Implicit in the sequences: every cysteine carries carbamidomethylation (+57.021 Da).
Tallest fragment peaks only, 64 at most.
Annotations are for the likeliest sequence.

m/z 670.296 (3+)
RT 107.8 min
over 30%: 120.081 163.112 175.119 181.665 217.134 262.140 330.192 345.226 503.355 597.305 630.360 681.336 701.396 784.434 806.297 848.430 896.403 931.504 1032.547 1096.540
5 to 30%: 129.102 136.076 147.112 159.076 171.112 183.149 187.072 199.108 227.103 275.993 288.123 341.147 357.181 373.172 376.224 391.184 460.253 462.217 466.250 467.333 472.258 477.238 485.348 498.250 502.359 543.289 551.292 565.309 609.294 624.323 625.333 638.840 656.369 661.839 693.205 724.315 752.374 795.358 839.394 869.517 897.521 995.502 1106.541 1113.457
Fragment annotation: 147.112 [y1] | 262.140 [y2] | 391.184 [y3] | 462.217 [y4] | 609.294 [y5] | 724.315 [y6] | 795.358 [y7] | 896.403 [y8] | 1106.541 [y10] | 187.072 [b2] | 693.205 [b6] | 806.297 [b7] | 129.102 [y1-H2O] | 373.172 [y3-H2O] | 159.076 [a2] | 120.081 [imm(F)]
Peptide call: DAIPENLPPLTADFAEDK and an iron(III) ion in place of three protons (+52.911 Da), position not fixed by the fragments (confidence 90%)

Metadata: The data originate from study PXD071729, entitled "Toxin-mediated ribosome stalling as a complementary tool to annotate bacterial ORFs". In terms of species, the sample is from Mycobacterium tuberculosis H37Rv. Digestion: trypsin. The instrument used was Orbitrap Eclipse.